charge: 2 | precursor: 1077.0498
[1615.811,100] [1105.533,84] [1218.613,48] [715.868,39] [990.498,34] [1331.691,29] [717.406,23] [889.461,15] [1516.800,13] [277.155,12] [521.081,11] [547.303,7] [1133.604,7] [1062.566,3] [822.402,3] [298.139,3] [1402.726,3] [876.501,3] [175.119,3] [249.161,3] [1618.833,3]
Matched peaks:
| m/z | ion |
|---|---|
| 175.12 | y1 |
| 547.30 | y5 |
| 717.41 | y7 |
| 889.46 | y9 |
| 990.50 | y10 |
| 277.16 | b2 |
| 822.40 | b8 |
| 249.16 | a2 |
Proposed peptide: IYASTTNALINTGDGIGMALR with an M+1 precursor [fairly high]
Elemental formula: C92H154N26O31S | Neutral mass: 2152.085 Da (M+1 peak)

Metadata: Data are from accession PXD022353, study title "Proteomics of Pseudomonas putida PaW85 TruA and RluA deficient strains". The sample is from Pseudomonas putida KT2440. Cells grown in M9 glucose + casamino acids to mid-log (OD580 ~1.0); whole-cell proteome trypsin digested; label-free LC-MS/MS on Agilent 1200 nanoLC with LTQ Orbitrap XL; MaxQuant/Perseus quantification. Experimental condition: strain: PaW85 (KT2440 isogenic); material: whole cells; genotype: truA deletion; medium: M9 glucose + casamino acids; time: mid-log phase. Protease: trypsin. Instrument of acquisition: LTQ Orbitrap XL.